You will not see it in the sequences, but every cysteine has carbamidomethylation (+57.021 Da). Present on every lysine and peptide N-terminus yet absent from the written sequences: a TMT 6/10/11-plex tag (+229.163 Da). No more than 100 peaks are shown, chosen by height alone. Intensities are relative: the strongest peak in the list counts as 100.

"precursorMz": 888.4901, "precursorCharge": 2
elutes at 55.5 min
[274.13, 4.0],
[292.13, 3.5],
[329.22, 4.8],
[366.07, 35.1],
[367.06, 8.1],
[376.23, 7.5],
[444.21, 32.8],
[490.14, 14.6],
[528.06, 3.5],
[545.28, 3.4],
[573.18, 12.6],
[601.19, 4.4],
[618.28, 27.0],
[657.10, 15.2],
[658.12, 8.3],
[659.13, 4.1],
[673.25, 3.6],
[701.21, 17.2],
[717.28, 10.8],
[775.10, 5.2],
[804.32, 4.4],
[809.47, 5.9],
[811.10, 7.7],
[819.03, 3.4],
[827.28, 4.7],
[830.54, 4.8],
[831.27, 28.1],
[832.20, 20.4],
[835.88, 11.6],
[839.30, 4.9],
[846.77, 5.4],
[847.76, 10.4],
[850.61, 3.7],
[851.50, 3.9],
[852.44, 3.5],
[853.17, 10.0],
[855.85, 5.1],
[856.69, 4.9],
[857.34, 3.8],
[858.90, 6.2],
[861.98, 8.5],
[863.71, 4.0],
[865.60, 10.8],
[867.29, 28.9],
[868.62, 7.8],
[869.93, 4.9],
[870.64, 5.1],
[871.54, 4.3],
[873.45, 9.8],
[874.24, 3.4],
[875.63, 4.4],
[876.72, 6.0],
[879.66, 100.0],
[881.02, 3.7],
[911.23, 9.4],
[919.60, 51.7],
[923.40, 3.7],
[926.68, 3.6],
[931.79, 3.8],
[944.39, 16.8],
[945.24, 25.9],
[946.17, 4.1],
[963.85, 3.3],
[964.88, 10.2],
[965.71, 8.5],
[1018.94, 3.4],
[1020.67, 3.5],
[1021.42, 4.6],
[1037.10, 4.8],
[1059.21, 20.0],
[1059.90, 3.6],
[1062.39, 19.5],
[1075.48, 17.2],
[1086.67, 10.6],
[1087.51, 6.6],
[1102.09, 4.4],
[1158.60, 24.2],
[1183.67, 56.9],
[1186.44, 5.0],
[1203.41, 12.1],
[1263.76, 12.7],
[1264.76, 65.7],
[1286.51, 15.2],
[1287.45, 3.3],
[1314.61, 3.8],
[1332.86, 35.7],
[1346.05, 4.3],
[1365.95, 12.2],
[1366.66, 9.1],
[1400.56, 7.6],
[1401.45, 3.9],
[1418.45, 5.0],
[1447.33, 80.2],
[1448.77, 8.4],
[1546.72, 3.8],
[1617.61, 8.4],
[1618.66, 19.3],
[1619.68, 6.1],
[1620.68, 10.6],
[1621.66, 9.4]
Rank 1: VDEQMLNVQNK (prob. 99%)
Mods: only the fixed ones; Molecular formula: C70[13C]8H132N18[15N]2O24S; Calculated mass: 1774.9653 Da; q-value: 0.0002; Specificity: one end was not made by the enzyme
Fragment assignments:
- 329.22: b1
- 376.23: y1
- 444.21: b2
- 490.14: y2
- 545.28: a3
- 573.18: b3
- 601.19: y3-NH3
- 618.28: y3
- 673.25: a4
- 701.21: b4
- 717.28: y4
- 804.32: a5
- 831.27: y5
- 879.66: parent-H2O 2+
- 944.39: y6
- 945.24: b6
- 946.17: b6 13C
- 1059.21: b7
- 1075.48: y7
- 1158.60: b8
- 1186.44: y8-NH3
- 1203.41: y8
- 1286.51: b9
- 1287.45: b9 13C
- 1314.61: y9-H2O
- 1332.86: y9
- 1400.56: b10
- 1401.45: b10 13C
- 1447.33: y10

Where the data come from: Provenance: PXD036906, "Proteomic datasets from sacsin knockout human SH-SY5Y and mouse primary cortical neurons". organism=Mus musculus. The digest was prepared with trypsin. The peptide ions were fragmented by CID. The fragment scans are low resolution (about ±0.5 m/z).